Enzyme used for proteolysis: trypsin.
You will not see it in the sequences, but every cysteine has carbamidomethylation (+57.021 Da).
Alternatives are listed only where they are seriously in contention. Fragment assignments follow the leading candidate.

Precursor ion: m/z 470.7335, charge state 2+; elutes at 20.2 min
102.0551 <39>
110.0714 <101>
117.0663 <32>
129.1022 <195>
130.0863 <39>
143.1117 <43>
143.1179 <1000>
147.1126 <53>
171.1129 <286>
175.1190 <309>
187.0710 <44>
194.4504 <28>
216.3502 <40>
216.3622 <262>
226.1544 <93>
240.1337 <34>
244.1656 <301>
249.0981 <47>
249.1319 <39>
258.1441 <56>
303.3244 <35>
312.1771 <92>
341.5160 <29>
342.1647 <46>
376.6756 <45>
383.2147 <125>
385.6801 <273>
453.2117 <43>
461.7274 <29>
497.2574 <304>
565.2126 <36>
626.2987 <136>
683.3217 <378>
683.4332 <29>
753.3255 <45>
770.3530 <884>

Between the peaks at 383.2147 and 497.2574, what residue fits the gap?
Gap: 114.0427 | Match: asparagine (N) | Residue mass: 114.0429

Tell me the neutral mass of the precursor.
The calculation (m/z − 1.00728) × 2 returns 939.452 Da.

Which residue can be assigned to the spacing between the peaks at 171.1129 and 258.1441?
Between the peaks lies a gap of 87.0312, matching serine (S), for which the residue mass is 87.0320.

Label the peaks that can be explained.
143.1179 (a2) | 770.3530 (y7) | 683.3217 (y6) | 175.1190 (y1) | 497.2574 (y4) | 171.1129 (b2) | 385.6801 (y7(2+)) | 626.2987 (y5) | 383.2147 (y3) | 110.0714 (immonium H) | 312.1771 (y2) | 258.1441 (b3) | 342.1647 (y6(2+)) | 753.3255 (y7-NH3) | 376.6756 (y7-H2O(2+)) | 187.0710 (internal GE) | 102.0551 (immonium E) | 249.1319 (y4(2+)) | 240.1337 (b3-H2O) | 461.7274 (prec-H2O(2+))

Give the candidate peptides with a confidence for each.
GLSGENAHR
Certainty: 99%